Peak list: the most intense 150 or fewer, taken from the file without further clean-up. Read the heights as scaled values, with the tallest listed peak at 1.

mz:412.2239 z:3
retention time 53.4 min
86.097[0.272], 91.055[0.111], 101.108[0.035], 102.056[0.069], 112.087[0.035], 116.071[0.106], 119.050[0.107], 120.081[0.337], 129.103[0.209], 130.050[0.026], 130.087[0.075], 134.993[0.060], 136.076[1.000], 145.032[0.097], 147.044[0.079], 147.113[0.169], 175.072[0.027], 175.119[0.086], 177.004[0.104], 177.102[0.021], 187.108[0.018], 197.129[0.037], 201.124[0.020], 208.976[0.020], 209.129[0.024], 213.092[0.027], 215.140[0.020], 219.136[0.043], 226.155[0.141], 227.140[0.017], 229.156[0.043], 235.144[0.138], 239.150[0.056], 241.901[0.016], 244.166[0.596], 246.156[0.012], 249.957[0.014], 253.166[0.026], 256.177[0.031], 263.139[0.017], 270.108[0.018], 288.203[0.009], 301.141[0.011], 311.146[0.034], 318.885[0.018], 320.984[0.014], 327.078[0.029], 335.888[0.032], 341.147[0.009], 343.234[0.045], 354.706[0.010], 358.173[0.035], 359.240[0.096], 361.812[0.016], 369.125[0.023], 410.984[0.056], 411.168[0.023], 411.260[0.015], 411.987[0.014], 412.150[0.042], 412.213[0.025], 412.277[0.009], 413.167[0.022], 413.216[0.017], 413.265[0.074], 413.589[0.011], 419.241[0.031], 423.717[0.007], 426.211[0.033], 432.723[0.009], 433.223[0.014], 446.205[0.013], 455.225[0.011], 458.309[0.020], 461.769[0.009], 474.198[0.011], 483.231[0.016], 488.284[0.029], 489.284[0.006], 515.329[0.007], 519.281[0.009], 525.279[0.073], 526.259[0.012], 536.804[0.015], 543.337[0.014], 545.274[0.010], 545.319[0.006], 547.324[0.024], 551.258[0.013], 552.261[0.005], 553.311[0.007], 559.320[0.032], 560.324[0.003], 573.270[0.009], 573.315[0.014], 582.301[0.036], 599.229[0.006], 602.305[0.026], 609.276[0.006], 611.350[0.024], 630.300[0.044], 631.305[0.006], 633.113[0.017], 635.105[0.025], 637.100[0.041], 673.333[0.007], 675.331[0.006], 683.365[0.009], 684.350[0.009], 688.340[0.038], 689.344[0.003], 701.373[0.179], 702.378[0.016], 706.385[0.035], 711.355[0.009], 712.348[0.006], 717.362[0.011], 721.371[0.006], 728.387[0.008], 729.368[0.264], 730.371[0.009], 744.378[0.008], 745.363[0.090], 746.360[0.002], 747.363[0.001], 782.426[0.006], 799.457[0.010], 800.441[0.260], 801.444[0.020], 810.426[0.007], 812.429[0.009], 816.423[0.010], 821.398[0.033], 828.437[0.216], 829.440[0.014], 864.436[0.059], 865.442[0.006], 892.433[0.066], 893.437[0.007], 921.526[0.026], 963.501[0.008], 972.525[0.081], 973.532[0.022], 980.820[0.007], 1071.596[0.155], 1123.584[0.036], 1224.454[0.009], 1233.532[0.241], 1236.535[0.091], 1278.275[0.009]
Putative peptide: YVRPGN[Deamidated]GFVPK
Est. probability: 99%
Modifications: deamidation on N6 | Chemical formula: C58H87N15O15 | Precursor mass error: -0.6 ppm | Order taken from the database: P4-G5
Interpreted peaks: 101.108: Imm-K, 112.087: Imm-R-NH3, 120.081: Imm-F, 129.103: y1-H2O, 130.087: y1-NH3, 136.076: Imm-Y, 147.113: y1, 197.129: internal-VP, 226.155: y2-H2O, 227.140: y2-NH3, 235.144: a2, 244.166: y2, 256.177: internal-VR, 263.139: b2, 270.108: internal-PGN[Deamidated], 343.234: y3, 419.241: b3, 426.211: internal-RPGN[Deamidated], 474.198: internal-PGN[Deamidated]GF, 545.319: a5, 547.324: y5, 573.270: internal-PGN[Deamidated]GFV, 573.315: b5, 688.340: b6, 689.344: b6+i, 745.363: b7, 746.360: b7+i, 747.363: b7+2i, 816.423: y8, 864.436: a8, 865.442: a8+i, 892.433: b8, 893.437: b8+i, 972.525: y9, 973.532: y9+i, 1071.596: y10

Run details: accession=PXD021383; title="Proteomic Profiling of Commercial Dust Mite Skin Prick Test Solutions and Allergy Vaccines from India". Sample details: extract: tryptic digest. Peptides were generated by digestion with trypsin. MS used: Q Exactive.